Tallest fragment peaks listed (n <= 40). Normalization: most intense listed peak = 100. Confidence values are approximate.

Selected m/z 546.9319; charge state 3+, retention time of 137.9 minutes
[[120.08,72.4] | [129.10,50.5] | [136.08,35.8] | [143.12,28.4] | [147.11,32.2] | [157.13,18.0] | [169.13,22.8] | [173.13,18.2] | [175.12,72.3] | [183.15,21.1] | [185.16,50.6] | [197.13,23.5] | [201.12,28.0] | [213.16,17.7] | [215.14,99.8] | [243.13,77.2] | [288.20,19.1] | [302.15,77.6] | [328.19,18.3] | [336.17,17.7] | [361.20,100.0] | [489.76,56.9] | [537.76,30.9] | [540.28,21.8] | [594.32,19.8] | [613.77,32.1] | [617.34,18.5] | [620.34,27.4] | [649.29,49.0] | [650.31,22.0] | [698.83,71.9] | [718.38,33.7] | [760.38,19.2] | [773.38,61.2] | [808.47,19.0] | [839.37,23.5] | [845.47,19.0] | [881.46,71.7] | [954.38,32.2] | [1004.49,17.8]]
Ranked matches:
1. LEVASK[+57.0215]DFTDDWR | 0.70
2. something unlisted | 0.30
Interpreted peaks: 120.08 immonium F; 175.12 y1; 215.14 a2; 243.13 b2; 361.20 y2; 613.77 y9(2+); 649.29 y10(2+); 698.83 y11(2+); 839.37 y6

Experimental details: Sample conditions: organism: Synechococcus; treatment: cyanophage infection. Protein digestion was performed with trypsin. Acquisition details: instrument Q Exactive, fragmentation HCD.